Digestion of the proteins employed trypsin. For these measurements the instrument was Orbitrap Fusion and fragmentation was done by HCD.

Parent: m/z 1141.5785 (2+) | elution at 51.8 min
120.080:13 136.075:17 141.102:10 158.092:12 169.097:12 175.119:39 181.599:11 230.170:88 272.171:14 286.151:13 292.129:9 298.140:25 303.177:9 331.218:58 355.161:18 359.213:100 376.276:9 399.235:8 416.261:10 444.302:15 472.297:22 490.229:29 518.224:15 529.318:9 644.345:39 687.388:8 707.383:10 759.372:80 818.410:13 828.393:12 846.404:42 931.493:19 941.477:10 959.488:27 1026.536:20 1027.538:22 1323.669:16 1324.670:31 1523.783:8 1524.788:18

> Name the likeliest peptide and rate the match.
[+229.1629]-ELGDDSLPAEGYVGFSLGAR
Confidence: 0.99

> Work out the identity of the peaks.
imm. F (120.080), imm. Y (136.075), int(PA-CO) (141.102), y1-NH3 (158.092), int(PA) (169.097), y1 (175.119), cleaved tag (230.170), y3-NH3 (286.151), int(GFS) (292.129), int(PAE) (298.140), y3 (303.177), a1 (331.218), int(PAEG) (355.161), b1 (359.213), y4-NH3 (399.235), y4 (416.261), a2 (444.302), b2 (472.297), int(PAEGY) (518.224), b3 (529.318), b4 (644.345), y7 (707.383), b5 (759.372), a6 (818.410), b6-H2O (828.393), b6 (846.404), a7 (931.493), b7-H2O (941.477), b7 (959.488), y10 (1026.536), y10 isotope (1027.538), y13 (1323.669), y15 (1523.783)

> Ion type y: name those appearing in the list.
y1, y3, y4, y7, y10, y13 and y15.

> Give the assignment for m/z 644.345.
It is b4 at m/z 644.345: the first 4 residues (ELGD), charge 1+.

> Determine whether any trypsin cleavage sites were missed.
No missed cleavages.